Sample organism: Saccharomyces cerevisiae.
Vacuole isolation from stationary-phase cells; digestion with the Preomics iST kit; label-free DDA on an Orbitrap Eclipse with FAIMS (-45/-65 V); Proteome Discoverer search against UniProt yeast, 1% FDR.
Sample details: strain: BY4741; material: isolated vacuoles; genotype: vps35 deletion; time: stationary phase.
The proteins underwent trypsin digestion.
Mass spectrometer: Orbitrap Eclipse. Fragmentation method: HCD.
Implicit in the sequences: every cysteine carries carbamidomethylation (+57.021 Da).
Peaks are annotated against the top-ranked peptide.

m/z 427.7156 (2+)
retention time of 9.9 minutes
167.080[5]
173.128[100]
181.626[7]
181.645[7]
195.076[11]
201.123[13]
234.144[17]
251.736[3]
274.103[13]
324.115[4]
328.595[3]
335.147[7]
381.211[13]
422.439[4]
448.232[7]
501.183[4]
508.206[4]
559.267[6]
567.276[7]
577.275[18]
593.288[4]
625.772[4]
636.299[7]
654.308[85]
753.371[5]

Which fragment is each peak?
{"a2": 173.128, "b2": 201.123, "y2": 234.144, "internal SGE": 274.103, "y3": 381.211, "y5": 567.276, "y6-18": 636.299, "y6": 654.308, "y7": 753.371}

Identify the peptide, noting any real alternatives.
TVSGEFSK, probability 0.99

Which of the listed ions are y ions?
y2, y3, y5, y6 and y7.

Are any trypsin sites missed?
Count: 0.